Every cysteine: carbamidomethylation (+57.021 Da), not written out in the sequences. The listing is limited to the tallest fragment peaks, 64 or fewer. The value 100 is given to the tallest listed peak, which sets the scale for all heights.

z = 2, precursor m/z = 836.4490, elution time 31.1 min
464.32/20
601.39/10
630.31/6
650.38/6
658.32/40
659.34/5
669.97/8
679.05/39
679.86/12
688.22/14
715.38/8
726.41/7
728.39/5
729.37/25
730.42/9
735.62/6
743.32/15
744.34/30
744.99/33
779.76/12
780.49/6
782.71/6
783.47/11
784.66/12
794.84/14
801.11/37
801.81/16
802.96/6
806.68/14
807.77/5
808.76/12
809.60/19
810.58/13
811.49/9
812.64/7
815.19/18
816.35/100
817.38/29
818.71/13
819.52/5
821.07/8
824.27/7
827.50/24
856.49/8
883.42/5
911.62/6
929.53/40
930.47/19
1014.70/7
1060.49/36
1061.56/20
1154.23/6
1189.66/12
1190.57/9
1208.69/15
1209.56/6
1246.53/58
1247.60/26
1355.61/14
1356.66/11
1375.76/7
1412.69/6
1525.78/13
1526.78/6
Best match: IAIQGEMLSAGHFGIK, probability 99%
Monoisotopic mass: 1670.8814 Da; Precursor error: +1.2 ppm; Intensity explained: 60%; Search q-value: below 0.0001; From protein: Methylenetetrahydrofolate reductase (B2M23_04865, A0AAC9QY83); Residues: 85-100
Labelled peaks:
464.32/20 [y4+]
601.39/10 [y5+]
630.31/6 [n/a]
650.38/6 [n/a]
658.32/40 [y6+]
659.34/5 [y6+ iso1]
669.97/8 [n/a]
679.05/39 [n/a]
679.86/12 [n/a]
688.22/14 [n/a]
715.38/8 [a7+]
726.41/7 [b7-NH3+]
728.39/5 [n/a]
729.37/25 [y7+]
730.42/9 [y7+ iso1]
735.62/6 [n/a]
743.32/15 [b7+]
744.34/30 [y14++]
744.99/33 [n/a]
779.76/12 [y15++]
780.49/6 [n/a]
782.71/6 [n/a]
783.47/11 [n/a]
784.66/12 [n/a]
794.84/14 [n/a]
801.11/37 [n/a]
801.81/16 [n/a]
802.96/6 [n/a]
806.68/14 [n/a]
807.77/5 [n/a]
808.76/12 [n/a]
809.60/19 [n/a]
810.58/13 [n/a]
811.49/9 [n/a]
812.64/7 [n/a]
815.19/18 [n/a]
816.35/100 [y8+]
817.38/29 [y8+ iso1]
818.71/13 [n/a]
819.52/5 [n/a]
821.07/8 [n/a]
824.27/7 [n/a]
827.50/24 [parent-H2O++]
856.49/8 [b8+]
883.42/5 [n/a]
911.62/6 [n/a]
929.53/40 [y9+]
930.47/19 [y9+ iso1]
1014.70/7 [n/a]
1060.49/36 [y10+]
1061.56/20 [y10+ iso1]
1154.23/6 [n/a]
1189.66/12 [y11+]
1190.57/9 [n/a]
1208.69/15 [b12+]
1209.56/6 [b12+ iso1]
1246.53/58 [y12+]
1247.60/26 [y12+ iso1]
1355.61/14 [b13+]
1356.66/11 [n/a]
1375.76/7 [n/a]
1412.69/6 [b14+]
1525.78/13 [b15+]
1526.78/6 [b15+ iso1]

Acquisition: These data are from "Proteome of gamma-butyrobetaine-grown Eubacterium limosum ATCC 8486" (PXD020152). Derived from Eubacterium limosum. The sample: strain: ATCC 8486; genome: CP019962.1; material: cells; treatment: gamma-butyrobetaine as growth substrate; dose: 50 mM; medium: defined anaerobic low salt medium. Cleavage enzyme: trypsin. Source instrument: Orbitrap Fusion. Low-resolution MS/MS; allow 0.5 m/z on fragment masses.